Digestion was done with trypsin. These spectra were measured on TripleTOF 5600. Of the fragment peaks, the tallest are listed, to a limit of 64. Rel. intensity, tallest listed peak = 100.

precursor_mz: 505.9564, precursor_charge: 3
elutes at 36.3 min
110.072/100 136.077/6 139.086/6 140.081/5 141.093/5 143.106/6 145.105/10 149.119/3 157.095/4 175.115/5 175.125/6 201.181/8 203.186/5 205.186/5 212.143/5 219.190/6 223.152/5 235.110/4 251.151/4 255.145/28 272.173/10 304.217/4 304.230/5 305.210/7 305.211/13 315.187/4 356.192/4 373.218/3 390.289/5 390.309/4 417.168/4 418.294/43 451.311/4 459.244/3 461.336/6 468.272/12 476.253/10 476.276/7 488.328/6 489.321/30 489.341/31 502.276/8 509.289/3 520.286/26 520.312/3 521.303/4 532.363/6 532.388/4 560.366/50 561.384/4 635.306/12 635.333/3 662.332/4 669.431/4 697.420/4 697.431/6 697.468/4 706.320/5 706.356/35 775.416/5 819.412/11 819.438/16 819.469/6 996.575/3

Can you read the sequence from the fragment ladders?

A neutral mass of 1514.847 Da follows from the precursor at m/z 505.9564 with charge 3+.

y ladder as read from the C-terminus, with water plus a proton (19.018) as the base:
y2 272.173: +253.155 = a gap that may be P + R (this step gives no order)
y3 373.218: +101.045 = T
y4 520.286: +147.068 = F
y5 635.306: +115.020 = D
y6 706.356: +71.050 = A
y7 819.438: +113.082 = L/I
From the end of the y ladder to the whole peptide (MH+): 696.42 = a gap that this step does not resolve

In the b series, reading runs from the N-terminus and begins at a proton (1.007):
b1 418.294: +417.287 = L/I with the terminal +304.21
b2 489.341: +71.047 = A
b3 560.366: +71.025 = A
b4 697.431: +137.065 = H
b ion 996.575: +299.144 = a gap that may be L/I + W (this step gives no order)

That gives (+304.21)-LAAHLADFT[253.155 Da]; these steps do not settle the rest. L = Leu or Ile.

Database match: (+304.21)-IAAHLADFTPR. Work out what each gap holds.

253.155: PR, 253.154 by calculation
The peptide's calculated mass is 1514.851 Da.

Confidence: 99%
Interpreted peaks: immonium H at 110.072, int(HL-28) at 223.152, int(HL) at 251.151, y2-17 at 255.145, y2 at 272.173, tag ion at 305.211, y3-17 at 356.192, y3 at 373.218, a1 at 390.309, b1 at 418.294, a2 at 461.336, b2 at 489.341, y4-18 at 502.276, y4 at 520.286, b3 at 560.366, y5 at 635.306, a4 at 669.431, b4 at 697.431, y6 at 706.356, y7 at 819.438, b7 at 996.575